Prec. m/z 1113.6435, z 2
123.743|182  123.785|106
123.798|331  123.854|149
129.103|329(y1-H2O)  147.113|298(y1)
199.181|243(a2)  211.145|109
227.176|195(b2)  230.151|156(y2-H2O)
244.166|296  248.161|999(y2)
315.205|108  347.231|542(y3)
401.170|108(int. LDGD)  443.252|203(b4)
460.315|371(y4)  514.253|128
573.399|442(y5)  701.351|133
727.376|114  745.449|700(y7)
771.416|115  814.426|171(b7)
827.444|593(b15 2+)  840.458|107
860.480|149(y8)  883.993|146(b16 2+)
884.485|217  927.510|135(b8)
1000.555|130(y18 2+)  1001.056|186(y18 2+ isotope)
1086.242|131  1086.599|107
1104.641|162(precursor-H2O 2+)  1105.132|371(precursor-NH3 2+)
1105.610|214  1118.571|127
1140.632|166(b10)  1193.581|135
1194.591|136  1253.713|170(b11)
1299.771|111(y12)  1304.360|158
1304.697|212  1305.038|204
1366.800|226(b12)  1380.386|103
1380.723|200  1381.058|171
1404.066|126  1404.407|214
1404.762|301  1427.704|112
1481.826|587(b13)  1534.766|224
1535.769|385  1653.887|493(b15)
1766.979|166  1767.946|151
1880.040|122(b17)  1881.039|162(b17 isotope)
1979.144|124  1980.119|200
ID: IISEIEEIGRILDGDILVTK (99%)
Chemical formula: C99H172N24O33
Monoisotopic mass: 2225.2519 Da
Mass error: +9.2 ppm
Matched intensity: 59%
Bond coverage: 13 of 19
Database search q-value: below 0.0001
Protein's organism: Methanococcus maripaludis
Observed mass: 2225.272 Da
Order not fixed by the main ion series: S3-E4, I5-E7, G9-R10, G14-D15

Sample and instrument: Species listed for the study: Nitratidesulfovibrio vulgaris str. Hildenborough and Methanococcus maripaludis S2. Experimental condition: material: whole cells; medium: CCMA medium, anaerobic, 37 °C; time: stationary phase. enzyme=trypsin. Acquisition: HCD on Orbitrap Exploris 480.